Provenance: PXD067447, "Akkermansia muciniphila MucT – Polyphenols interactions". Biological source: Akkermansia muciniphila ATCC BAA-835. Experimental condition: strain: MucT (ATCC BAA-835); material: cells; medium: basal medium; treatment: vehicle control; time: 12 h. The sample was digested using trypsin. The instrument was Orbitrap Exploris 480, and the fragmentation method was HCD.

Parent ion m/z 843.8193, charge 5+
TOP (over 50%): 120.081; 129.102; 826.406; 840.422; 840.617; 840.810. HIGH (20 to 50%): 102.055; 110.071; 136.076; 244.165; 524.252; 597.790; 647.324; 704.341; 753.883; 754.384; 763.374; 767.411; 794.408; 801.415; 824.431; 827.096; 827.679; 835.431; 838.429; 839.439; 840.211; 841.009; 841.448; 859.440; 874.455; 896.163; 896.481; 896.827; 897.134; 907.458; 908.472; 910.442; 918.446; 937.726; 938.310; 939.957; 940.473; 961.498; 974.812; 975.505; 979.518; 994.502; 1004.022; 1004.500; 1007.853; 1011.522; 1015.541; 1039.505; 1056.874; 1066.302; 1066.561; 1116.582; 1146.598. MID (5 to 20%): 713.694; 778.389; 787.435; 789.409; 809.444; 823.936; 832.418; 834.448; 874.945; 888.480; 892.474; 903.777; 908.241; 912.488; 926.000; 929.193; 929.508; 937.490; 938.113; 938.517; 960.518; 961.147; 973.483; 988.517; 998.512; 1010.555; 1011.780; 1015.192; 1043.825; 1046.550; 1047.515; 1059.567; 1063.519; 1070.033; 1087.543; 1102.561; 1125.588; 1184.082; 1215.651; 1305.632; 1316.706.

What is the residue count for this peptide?
It contains 36 residues.

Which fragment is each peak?
102.055 E immonium, 110.071 H immonium, 120.081 F immonium, 129.102 y1-H2O, 136.076 Y immonium, 244.165 y2, 524.252 b9++, 597.790 b10++, 647.324 b11++, 704.341 b12++, 753.883 b13++, 754.384 b13++ iso1, 763.374 b7, 794.408 b14-H2O++, 823.936 y14++, 824.431 y14++ iso1, 832.418 y21+++, 840.211 precursor-H2O^5, 840.422 precursor-NH3^5, 840.617 precursor-NH3^5 iso1, 874.455 y15++, 903.777 y23+++, 910.442 b8, 918.446 b16++, 939.957 y16++, 973.483 b25+++, 974.812 y25+++, 1004.022 y17++, 1007.853 y26+++, 1039.505 b18++, 1047.515 b9, 1056.874 y27+++, 1087.543 b28+++, 1102.561 y28+++, 1305.632 y22++

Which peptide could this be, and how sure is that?
#1 RADGSYIFHFVNVVDDIEMKMTHVIRGEDHIMNTPK: 99%

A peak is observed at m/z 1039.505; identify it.
For m/z 1039.505, the assignment is b18++: the first 18 residues (RADGSYIFHFVNVVDDIE), charge 2+.

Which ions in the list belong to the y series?
y2, y14, y15, y16, y17, y21, y22, y23, y25, y26, y27 and y28.

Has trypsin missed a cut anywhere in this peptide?
3 missed, following R1, K20 and R26.